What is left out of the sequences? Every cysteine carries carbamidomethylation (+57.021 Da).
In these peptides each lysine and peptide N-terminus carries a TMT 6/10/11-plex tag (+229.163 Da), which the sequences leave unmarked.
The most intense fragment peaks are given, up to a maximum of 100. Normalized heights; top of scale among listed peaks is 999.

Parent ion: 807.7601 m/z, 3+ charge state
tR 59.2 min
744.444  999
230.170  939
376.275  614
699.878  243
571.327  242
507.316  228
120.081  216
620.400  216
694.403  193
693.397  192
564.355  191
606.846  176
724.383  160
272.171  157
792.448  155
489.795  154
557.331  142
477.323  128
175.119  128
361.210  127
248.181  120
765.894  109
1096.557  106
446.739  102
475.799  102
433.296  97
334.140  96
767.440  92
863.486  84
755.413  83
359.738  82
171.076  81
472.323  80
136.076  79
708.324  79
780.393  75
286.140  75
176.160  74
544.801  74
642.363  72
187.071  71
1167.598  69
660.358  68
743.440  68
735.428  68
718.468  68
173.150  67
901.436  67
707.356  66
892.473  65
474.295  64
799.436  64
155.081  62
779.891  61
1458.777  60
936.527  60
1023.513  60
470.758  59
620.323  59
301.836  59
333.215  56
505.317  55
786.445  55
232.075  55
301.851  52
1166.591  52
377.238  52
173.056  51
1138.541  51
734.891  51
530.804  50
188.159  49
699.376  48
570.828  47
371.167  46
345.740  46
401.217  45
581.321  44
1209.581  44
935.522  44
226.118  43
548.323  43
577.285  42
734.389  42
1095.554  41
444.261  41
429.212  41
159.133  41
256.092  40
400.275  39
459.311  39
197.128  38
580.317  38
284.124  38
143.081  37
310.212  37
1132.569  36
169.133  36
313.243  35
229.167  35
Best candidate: MKPYYAADCAGDLMK
Estimated confidence: very strong
Elemental formula: C99[13C]12H176N21[15N]3O29S3
Calculated monoisotopic mass: 2420.2511 Da
Precursor error: +3.0 ppm
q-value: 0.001
Source protein: Hemocyanin type 1 (A0A7R6RYX0)
Observed mass: 2420.258 Da
Peaks accounted for: 376.275 y1 | 507.316 y2 | 620.400 y3 | 735.428 y4 | 792.448 y5 | 863.486 y6 | 1023.513 y7 | 1138.541 y8 | 1209.581 y9 | 361.210 b1 | 718.468 b2 | 359.738 b2²⁺ | 489.795 b4²⁺ | 571.327 b5²⁺ | 606.846 b6²⁺ | 642.363 b7²⁺ | 699.878 b8²⁺ | 779.891 b9²⁺ | 901.436 b12²⁺ | 333.215 a1 | 286.140 int. GDL | 136.076 imm Y | 230.170 tag ion | 780.393 b9²⁺ 13C

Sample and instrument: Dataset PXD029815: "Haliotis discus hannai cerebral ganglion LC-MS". Biological source: Haliotis discus hannai. Protease for the digest: trypsin. Acquired on LTQ FT with HCD.